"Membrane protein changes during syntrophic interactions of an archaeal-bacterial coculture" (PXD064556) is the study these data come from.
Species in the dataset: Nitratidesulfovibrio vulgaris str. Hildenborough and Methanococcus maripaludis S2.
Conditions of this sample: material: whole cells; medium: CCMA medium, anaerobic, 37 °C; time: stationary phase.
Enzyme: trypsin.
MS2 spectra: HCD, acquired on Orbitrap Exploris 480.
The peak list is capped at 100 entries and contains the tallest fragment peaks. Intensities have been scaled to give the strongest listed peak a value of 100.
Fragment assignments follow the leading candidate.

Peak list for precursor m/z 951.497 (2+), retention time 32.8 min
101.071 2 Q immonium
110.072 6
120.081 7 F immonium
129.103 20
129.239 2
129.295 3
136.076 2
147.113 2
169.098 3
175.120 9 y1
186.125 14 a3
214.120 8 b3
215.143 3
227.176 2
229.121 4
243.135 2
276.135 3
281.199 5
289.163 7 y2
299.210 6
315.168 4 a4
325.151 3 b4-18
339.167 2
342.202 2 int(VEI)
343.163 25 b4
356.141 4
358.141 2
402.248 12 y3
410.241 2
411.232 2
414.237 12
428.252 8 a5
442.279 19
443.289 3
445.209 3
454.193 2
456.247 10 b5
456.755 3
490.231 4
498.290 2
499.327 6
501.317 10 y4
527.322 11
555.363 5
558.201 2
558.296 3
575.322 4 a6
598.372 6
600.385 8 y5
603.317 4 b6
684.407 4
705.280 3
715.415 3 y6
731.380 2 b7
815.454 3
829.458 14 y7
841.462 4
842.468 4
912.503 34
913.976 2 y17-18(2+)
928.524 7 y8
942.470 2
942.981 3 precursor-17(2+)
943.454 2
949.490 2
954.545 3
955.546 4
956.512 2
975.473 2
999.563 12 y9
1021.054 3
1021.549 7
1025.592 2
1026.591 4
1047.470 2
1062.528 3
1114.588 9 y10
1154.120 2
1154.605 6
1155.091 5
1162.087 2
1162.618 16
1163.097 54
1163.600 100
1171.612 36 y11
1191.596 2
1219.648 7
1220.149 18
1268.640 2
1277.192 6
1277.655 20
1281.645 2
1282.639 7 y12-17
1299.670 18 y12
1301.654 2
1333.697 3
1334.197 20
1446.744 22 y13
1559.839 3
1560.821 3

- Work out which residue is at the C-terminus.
  Arginine, i.e. R.

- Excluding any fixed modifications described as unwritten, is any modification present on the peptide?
  No, nothing to report.

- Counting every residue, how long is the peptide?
  It has 18 residues.

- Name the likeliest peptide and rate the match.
  GGVEIFQGDAVNDVVINR
Confidence in the match: almost certain
Probable co-eluting peptide: GKLDIPADASREEVETLALNEPNVLR, charge 3, m/z 950.51; its peaks: b3 = 299.21, b4 = 414.24, b5 = 527.32, y5 = 598.37, y7 = 841.46, y8 = 954.55